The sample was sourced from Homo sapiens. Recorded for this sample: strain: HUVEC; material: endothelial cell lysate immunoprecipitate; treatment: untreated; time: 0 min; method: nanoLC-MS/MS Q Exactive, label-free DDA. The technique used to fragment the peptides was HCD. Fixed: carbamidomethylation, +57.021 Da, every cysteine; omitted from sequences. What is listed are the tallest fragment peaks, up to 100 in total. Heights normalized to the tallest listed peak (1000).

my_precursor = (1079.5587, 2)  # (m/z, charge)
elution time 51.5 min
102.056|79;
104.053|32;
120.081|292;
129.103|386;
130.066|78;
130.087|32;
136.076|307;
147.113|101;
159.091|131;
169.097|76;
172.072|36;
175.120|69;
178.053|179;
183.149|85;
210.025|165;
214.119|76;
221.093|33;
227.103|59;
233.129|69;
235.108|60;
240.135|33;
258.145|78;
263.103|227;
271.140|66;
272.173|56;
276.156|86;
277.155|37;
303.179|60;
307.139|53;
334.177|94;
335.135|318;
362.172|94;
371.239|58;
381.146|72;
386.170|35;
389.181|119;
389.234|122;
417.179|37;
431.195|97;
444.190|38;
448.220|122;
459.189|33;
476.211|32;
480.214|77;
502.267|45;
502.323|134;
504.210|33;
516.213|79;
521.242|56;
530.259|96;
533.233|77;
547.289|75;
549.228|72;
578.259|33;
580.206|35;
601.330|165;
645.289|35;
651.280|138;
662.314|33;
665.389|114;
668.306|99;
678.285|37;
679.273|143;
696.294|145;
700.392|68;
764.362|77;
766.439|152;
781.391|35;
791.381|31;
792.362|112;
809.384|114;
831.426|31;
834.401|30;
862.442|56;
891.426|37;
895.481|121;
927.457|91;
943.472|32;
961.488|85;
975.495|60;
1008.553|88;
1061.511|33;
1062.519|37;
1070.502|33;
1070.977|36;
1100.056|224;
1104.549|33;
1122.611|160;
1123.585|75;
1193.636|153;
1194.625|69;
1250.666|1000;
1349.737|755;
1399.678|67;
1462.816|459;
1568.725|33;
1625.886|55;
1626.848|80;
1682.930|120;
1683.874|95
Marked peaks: 147.11 (y1 +K) | 276.16 (y2 +E) | 389.23 (y3 +L) | 502.32 (y4 +L) | 665.39 (y5 +Y) | 766.44 (y6 +T) | 895.48 (y7 +E) | 1008.55 (y8 +I) | 1122.61 (y9 +N) | 1193.64 (y10 +A) | 1250.67 (y11 +G) | 1349.74 (y12 +V) | 1462.82 (y13 +I) | 1625.89 (y14 +Y) | 1682.93 (y15 +G) | 263.10 (b2 +FD) | 362.17 (b3 +V) | 476.21 (b4 +N) | 533.23 (b5 +G) | 696.29 (b6 +Y) | 809.38 (b7 +I) | 129.10 (y1-18) | 130.09 (y1-17) | 258.15 (y2-18) | 459.19 (b4-17) | 516.21 (b5-17) | 678.29 (b6-18) | 679.27 (b6-17) | 791.38 (b7-18) | 792.36 (b7-17) | 891.43 (b8-17) | 235.11 (a2) | 334.18 (a3) | 448.22 (a4) | 668.31 (a6) | 781.39 (a7) | 172.07 (int(NG)) | 214.12 (int(VN)) | 221.09 (int(GY)) | 271.14 (int(VNG)) | 277.16 (int(YI)) | 335.14 (int(NGY)) | 386.17 (int(DVNG)) | 102.06 (imm. E) | 120.08 (imm. F) | 136.08 (imm. Y)
First choice: FDVNGYIVGANIETYLLEK [99%]
Modifications: none | Monoisotopic mass: 2157.0994 Da | Precursor error: +1.6 ppm | Cleavages seen: 17 of 18 | From protein: Myosin-9 (MYH9, P35579) | Precursor neutral mass: 2157.103 Da | Order not fixed by the main ion series: F1-D2